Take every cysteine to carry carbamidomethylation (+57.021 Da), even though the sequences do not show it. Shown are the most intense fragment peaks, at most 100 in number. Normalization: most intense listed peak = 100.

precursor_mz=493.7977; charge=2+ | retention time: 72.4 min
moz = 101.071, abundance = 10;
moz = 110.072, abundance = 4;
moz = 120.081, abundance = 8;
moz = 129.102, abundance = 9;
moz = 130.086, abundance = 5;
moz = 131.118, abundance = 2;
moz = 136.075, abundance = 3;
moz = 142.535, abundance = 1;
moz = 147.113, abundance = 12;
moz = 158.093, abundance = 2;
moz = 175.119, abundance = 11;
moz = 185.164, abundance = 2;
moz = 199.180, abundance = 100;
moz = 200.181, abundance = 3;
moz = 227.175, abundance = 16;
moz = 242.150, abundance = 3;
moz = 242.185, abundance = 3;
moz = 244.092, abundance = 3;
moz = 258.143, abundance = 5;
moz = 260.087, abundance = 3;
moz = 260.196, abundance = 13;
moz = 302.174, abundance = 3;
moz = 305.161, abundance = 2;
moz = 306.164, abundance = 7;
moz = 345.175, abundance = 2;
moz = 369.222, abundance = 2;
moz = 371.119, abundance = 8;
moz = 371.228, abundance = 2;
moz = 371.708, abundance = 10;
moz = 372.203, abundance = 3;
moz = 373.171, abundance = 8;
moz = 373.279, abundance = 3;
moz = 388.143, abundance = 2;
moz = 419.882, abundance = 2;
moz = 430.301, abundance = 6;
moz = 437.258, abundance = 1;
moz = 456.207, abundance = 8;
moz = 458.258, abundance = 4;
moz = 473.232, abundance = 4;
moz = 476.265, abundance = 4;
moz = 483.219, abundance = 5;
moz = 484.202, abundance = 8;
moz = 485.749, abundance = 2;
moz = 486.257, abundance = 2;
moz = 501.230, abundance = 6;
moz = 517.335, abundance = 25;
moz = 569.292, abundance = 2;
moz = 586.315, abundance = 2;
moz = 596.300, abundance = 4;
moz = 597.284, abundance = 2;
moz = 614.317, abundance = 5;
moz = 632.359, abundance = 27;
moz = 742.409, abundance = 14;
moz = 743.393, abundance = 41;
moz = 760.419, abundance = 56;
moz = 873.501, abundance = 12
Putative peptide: LIQDSGLLK (near certain, 99%)
Modifications: none; Calculated mass: 985.5808 Da; Precursor error: +0.1 ppm; Share of listed intensity explained: 79%; Protein: Stabilin-2 (Stab2, Q8R4U0); Taxon: Mus musculus
Labelled peaks: 101.071 (immonium Q) | 129.102 (y_1-H2O) | 130.086 (y_1-NH3) | 147.113 (y_1) | 199.180 (a_2) | 200.181 (a_2 M+1) | 227.175 (b_2) | 242.150 (internal IQ) | 242.185 (y_2-H2O) | 244.092 (internal QD) | 258.143 (internal SGL) | 260.087 (internal DSG) | 260.196 (y_2) | 371.228 (internal SGLL) | 371.708 (y_7-H2O++) | 372.203 (y_7-NH3++) | 373.171 (internal DSGL) | 373.279 (y_3) | 388.143 (internal QDSG) | 430.301 (y_4) | 437.258 (y_8++) | 517.335 (y_5) | 586.315 (a_6) | 596.300 (b_6-H2O) | 597.284 (b_6-NH3) | 614.317 (b_6) | 632.359 (y_6) | 742.409 (y_7-H2O) | 743.393 (y_7-NH3) | 760.419 (y_7) | 873.501 (y_8)

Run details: The specimen is from Mus musculus. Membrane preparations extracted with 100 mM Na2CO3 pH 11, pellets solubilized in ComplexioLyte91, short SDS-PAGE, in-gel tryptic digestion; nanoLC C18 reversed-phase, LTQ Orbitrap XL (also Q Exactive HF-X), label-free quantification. Proteolytic enzyme: trypsin.